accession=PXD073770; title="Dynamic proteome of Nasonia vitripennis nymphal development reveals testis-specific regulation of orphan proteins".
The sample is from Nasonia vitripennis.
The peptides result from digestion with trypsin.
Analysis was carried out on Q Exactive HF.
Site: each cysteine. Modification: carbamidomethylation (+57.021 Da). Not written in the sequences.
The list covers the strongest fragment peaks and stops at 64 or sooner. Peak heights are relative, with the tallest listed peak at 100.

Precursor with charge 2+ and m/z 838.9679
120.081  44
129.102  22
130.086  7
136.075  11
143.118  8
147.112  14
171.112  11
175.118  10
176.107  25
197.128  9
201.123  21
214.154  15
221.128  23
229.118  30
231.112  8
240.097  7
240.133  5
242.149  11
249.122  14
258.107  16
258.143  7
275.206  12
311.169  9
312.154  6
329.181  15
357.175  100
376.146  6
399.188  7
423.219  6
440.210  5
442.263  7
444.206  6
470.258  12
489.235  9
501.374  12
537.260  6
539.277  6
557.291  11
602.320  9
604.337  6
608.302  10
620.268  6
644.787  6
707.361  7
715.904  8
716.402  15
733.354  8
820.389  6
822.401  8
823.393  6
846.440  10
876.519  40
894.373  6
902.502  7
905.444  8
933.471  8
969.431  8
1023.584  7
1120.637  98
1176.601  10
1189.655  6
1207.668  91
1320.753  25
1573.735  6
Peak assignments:
ion	m/z
y1 +K	147.112
y2 +K	275.206
y4 +LI	501.374
y7 +PYD	876.519
y8 +F	1023.584
y9 +P	1120.637
y10 +S	1207.668
y10²⁺	604.337
y11 +I	1320.753
b2 +VE	229.118
b3 +Q	357.175
b4 +I	470.258
b5 +S	557.291
y1-H2O	129.102
y1-NH3	130.086
y10-H2O	1189.655
y12-H2O²⁺	715.904
y12-NH3²⁺	716.402
b5-H2O	539.277
a2	201.123
a3	329.181
a4	442.263
QI-CO internal	214.154
EQ-H2O internal	240.097
QI internal	242.149
EQ internal	258.107
PYD internal	376.146
PYDL internal	489.235
PYDLI internal	602.320
PFPYD internal	620.268
PFPYDL internal	733.354
imm(F)	120.081
imm(Y)	136.075
Possible identities:
#1 VEQISPFPYDLIKK (near certain)
Elemental formula: C80H125N17O22; Theoretical neutral mass: 1675.9185 Da; Precursor mass error: +1.6 ppm; Intensity explained: 72%; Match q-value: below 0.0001; Stretches of unproven order: V1-E2, P8-D10